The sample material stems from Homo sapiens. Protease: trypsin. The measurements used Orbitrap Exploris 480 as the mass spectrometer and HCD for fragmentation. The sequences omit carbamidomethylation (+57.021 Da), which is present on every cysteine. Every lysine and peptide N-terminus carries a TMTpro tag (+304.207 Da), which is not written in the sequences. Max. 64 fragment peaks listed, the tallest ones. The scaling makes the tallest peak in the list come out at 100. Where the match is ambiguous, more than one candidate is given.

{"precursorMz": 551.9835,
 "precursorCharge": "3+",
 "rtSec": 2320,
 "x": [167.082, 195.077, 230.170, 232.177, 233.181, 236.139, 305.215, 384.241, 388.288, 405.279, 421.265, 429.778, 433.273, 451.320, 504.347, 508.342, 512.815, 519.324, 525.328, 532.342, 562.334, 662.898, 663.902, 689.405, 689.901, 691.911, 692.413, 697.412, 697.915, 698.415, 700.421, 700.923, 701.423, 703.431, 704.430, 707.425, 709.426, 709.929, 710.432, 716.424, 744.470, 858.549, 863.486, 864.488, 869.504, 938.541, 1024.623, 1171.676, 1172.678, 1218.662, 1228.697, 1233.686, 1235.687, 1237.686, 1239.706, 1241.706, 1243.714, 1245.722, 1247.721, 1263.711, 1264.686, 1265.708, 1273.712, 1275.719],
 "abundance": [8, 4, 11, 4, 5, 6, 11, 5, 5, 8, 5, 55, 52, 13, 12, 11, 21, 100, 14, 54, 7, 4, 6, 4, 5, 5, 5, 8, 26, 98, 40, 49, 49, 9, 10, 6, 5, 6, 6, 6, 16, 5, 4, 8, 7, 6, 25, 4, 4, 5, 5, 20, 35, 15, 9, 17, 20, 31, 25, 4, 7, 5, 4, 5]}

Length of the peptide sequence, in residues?
9 residues.

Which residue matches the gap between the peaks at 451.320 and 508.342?
The residue matching the gap of 57.022 is glycine (G), residue mass 57.021.

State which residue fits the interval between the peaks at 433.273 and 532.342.
Spacing 99.069 -> valine (V), residue mass 99.068.

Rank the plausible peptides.
1) QVPS(ph)PPRGK (firm, 99%)

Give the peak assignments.
tag ion = 305.215; a1 = 405.279; y5-NH3(2+) = 421.265; y5(2+) = 429.778; b1 = 433.273; y1 = 451.320; a2 = 504.347; y2 = 508.342; y7-H3PO4(2+) = 512.815; precursor-H3PO4(3+) = 519.324; b2 = 532.342; b4-H3PO4 = 698.415; y4-NH3 = 744.470; y5 = 858.549; y7-H3PO4 = 1024.623

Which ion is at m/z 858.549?
m/z 858.549: y5, the last 5 residues (PPRGK), charge 1+.

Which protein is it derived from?
Apoptotic chromatin condensation inducer in the nucleus (ACIN1, Q9UKV3), residues 1001 to 1009.

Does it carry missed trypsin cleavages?
1 altogether: after R7.

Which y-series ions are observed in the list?
y1, y2 and y5.